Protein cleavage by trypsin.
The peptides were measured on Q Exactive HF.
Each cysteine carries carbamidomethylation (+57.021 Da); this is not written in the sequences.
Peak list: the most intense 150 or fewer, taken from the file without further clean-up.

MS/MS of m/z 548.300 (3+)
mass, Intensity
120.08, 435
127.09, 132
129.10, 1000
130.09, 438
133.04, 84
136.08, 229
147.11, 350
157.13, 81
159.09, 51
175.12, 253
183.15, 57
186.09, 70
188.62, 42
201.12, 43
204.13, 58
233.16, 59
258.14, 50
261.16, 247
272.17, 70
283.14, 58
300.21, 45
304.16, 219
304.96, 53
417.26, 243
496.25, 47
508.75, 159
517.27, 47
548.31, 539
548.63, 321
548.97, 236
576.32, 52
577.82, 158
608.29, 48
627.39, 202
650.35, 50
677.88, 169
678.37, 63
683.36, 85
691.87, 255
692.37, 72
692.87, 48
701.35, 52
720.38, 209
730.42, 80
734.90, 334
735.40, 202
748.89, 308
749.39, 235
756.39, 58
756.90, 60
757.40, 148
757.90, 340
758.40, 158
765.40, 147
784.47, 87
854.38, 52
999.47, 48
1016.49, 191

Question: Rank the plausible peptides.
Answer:
#1 IFRPLPCNRVEGGK (0.99)

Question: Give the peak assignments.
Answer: 147.11 y1; 204.13 y2; 1016.49 y9; 508.75 y9^2; 765.40 y13^2; 261.16 b2; 417.26 b3; 627.39 b5; 577.82 b9^2; 691.87 b11^2; 720.38 b12^2; 748.89 b13^2; 129.10 y1-H2O; 130.09 y1-NH3; 999.47 y9-NH3; 756.39 y13-H2O^2; 756.90 y13-NH3^2; 683.36 b11-NH3^2; 233.16 a2; 120.08 immonium F; 133.04 immonium C(cam); 749.39 b13^2+i

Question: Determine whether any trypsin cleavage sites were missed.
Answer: Yes: after R9 (1 in all).

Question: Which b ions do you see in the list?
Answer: b2, b3, b5, b9, b11, b12 and b13.

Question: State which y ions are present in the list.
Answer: y1, y2, y9 and y13.

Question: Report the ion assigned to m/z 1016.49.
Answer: That's y9 at m/z 1016.49, in other words the last 9 residues (PCNRVEGGK), charge 1+.